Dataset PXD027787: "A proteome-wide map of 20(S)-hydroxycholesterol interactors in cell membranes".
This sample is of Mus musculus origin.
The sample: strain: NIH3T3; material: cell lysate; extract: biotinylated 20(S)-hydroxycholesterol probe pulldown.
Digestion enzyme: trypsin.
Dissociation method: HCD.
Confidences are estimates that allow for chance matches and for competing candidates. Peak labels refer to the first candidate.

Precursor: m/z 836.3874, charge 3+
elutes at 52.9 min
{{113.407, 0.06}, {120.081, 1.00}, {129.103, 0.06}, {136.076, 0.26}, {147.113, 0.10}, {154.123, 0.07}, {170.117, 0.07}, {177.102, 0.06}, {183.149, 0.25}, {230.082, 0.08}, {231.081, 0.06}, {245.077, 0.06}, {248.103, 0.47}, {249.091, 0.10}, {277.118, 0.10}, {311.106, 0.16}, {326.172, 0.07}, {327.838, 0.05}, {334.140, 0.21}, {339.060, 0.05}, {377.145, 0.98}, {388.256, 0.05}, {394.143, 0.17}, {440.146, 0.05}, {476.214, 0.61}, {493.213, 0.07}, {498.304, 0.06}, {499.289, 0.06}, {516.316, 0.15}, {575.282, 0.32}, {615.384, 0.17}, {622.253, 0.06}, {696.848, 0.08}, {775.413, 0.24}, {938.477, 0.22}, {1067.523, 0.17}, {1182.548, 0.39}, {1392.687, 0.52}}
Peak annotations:
y1+ +K 147.11
y3+ +QL 388.26
y4+ +Q 516.32
y5+ +V 615.38
y6+ +C[Carbamidomethyl] 775.41
y7+ +Y 938.48
y8+ +E 1067.52
y9+ +D 1182.55
y11+ +PI 1392.69
y11++ 696.85
b2+ +[Carbamyl]-GF 248.10
b3+ +E 377.15
b4+ +V 476.21
b5+ +V 575.28
y1-H2O+ 129.10
y4-H2O+ 498.30
y4-NH3+ 499.29
int(M[Oxidation]T-H2O) 231.08
int(DE) 245.08
int(M[Oxidation]T) 249.09
int(FE) 277.12
int(YM[Oxidation]) 311.11
int(PID) 326.17
immonium F 120.08
immonium Y 136.08
Proposed peptide: [Carbamyl]-GFEVVYM[Oxidation]TEPIDEYC[Carbamidomethyl]VQQLK
Probability: 90%
Modified residues: carbamylation on the N-terminus, oxidation on M7 and carbamidomethylation on C15; Molecular formula: C111H167N25O37S2; Monoisotopic mass: 2506.1396 Da; Bond coverage: 13 of 19; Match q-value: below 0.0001; Source protein: Heat shock protein HSP 90-beta (Hsp90ab1, P11499); Observed mass: 2506.140 Da; Residues whose order the peaks leave open: G1-F2, Y6-E9, P10-I11, Q18-L19